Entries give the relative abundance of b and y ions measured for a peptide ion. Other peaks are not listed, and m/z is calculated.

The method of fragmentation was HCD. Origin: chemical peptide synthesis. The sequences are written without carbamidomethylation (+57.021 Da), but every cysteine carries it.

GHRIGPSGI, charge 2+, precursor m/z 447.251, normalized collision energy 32
699.41 (100) y7
521.29 (95) b5
762.40 (86) b8
351.19 (67) b3
195.09 (54) b2
189.12 (48) y2
353.19 (46) b7++
132.10 (45) y1
381.70 (40) b8++
373.21 (37) y4
309.68 (36) b6++
418.74 (33) y8++
430.23 (30) y5
261.15 (28) b5++
705.38 (27) b7
464.27 (26) b4
276.16 (9) y3
543.31 (8) y6
618.35 (5) b6
232.64 (3) b4++

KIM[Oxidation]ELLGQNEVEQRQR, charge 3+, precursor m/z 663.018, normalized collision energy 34
799.92 (100) y13++
622.31 (91) y10++
735.39 (91) y12++
678.85 (88) y11++
873.43 (82) y14++
175.12 (29) y1
294.17 (26) y4++
929.98 (26) y15++
408.23 (21) y6++
587.34 (21) y4
242.19 (15) b2
303.18 (12) y2
631.35 (12) b5
529.77 (9) y8++
593.80 (9) y9++
636.34 (9) b11++
744.43 (9) b6
389.22 (6) b3
518.26 (6) b4
815.45 (6) y6
472.75 (3) y7++
716.38 (3) y5
929.51 (3) b8
1058.53 (3) y8

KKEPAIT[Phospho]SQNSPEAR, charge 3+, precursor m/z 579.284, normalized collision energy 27
673.33 (100) y6
472.25 (92) y4
559.28 (73) y5
129.10 (45) b2++
667.41 (45) b6
675.81 (30) y12++
246.16 (27) y2
236.63 (24) y4++
386.24 (21) b3
801.38 (18) y7
334.21 (11) b6++
632.80 (11) b11++
888.42 (10) y8
401.20 (9) y7++
554.33 (9) b5
175.12 (8) y1
589.28 (8) b10++
804.37 (7) y14++
444.71 (6) y8++
745.85 (6) b13++
280.15 (5) y5++
257.20 (4) b2

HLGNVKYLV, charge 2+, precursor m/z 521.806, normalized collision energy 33
251.15 (100) b2
521.28 (95) b5
406.72 (58) b7++
649.38 (49) b6
231.17 (31) y2
422.21 (27) b4
463.27 (27) b8++
792.46 (12) y7
812.44 (11) b7
325.19 (8) b6++
905.55 (7) y8
118.09 (6) y1
394.23 (6) y3
308.17 (5) b3
621.40 (3) y5
925.53 (2) b8

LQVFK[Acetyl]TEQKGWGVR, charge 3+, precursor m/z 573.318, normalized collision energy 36
1060.55 (100) y9
689.37 (69) y11++
574.31 (68) y5
242.15 (65) b2
615.83 (53) y10++
959.51 (45) y8
702.40 (40) y6
830.46 (40) y7
1230.66 (34) y10
738.90 (33) y12++
175.12 (20) y1
530.78 (20) y9++
331.21 (19) y3
517.29 (12) y4
1377.73 (8) y11
341.22 (6) b3
274.19 (4) y2
1016.54 (4) b8
351.71 (2) y6++
415.74 (1) y7++
480.26 (1) y8++
802.93 (1) y13++

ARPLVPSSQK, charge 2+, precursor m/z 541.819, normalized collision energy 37
537.35 (100) b5
546.29 (48) y5
147.11 (29) y1
808.47 (28) b8
228.15 (24) b2
721.44 (20) b7
936.53 (18) b9
438.28 (17) b4
855.49 (13) y8
362.20 (12) y3
275.17 (6) y2
449.24 (5) y4
645.36 (5) y6
317.71 (4) b6++
428.25 (4) y8++
269.18 (2) b5++
361.22 (2) b7++
634.40 (2) b6
758.44 (1) y7

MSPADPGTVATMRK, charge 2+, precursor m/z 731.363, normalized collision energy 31
960.53 (100) y9
622.33 (70) y12++
480.77 (30) y9++
1075.56 (14) y10
538.28 (10) y10++
502.20 (9) b5
606.34 (9) y5
665.84 (9) y13++
1243.65 (8) y12
863.48 (7) y8
1146.59 (6) y11
705.41 (5) y6
219.08 (4) b2
147.11 (3) y1
535.30 (3) y4
573.80 (3) y11++
806.46 (3) y7
387.17 (1) b4
434.25 (1) y3
1330.68 (1) y13

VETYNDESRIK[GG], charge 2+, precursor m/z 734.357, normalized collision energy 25
975.49 (100) y7
620.30 (76) y9++
1239.60 (64) y9
229.12 (52) b2
1138.55 (45) y8
261.16 (44) y1
861.44 (41) y6
330.17 (34) b3
617.37 (32) y4
1207.56 (32) b10
746.42 (31) y5
374.24 (21) y2
684.82 (21) y10++
1094.47 (21) b9
530.34 (11) y3
569.78 (9) y8++
722.30 (7) b6
488.25 (5) y7++
607.27 (4) b5
1368.64 (4) y10
493.23 (3) b4

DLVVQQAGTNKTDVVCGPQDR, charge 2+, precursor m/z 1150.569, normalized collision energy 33
328.19 (100) b3
229.12 (58) b2
732.31 (41) y6
1146.52 (39) y10
986.98 (37) y18++
930.45 (36) y8
1546.73 (35) y14
831.38 (34) y7
427.26 (31) b4
572.28 (29) y5
175.12 (24) y1
937.44 (23) y17++
1045.47 (22) y9
1036.51 (20) y19++
1617.76 (19) y15
1388.66 (16) y12
809.39 (13) y15++
1274.62 (9) y11
754.41 (8) b7
873.42 (8) y16++
1370.69 (8) b13
683.37 (6) b6
1093.06 (6) y20++
1489.71 (6) y13

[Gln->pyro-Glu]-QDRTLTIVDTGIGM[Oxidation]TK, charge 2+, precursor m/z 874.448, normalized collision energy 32
1025.53 (100) b9
248.16 (51) y2
1183.60 (42) b11
452.22 (40) y4
811.43 (37) b7
910.50 (37) b8
723.37 (31) y7
147.11 (29) y1
1296.68 (29) b12
1353.70 (23) b13
698.35 (14) b6
383.17 (12) b3
395.20 (12) y3
838.40 (12) y8
622.32 (11) y6
937.47 (11) y9
597.30 (10) b5
1126.57 (10) b10
761.42 (8) y14++
565.30 (7) y5
455.75 (6) b8++
1500.74 (6) b14
484.22 (4) b4
592.30 (4) b11++
677.35 (4) b13++
1050.55 (4) y10
1151.60 (4) y11
648.84 (3) b12++
513.27 (2) b9++
563.79 (2) b10++
1365.73 (2) y13

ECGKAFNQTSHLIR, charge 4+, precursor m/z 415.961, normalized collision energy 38
401.29 (100) y3
175.12 (73) y1
625.38 (64) y5
288.20 (59) y2
538.35 (55) y4
269.68 (47) y4++
726.43 (41) y6
313.19 (22) y5++
854.48 (12) y7
363.72 (10) y6++
968.53 (8) y8
484.77 (6) y8++
427.75 (3) y7++
558.30 (3) y9++
593.82 (3) y10++
290.08 (2) b2
201.15 (1) y3++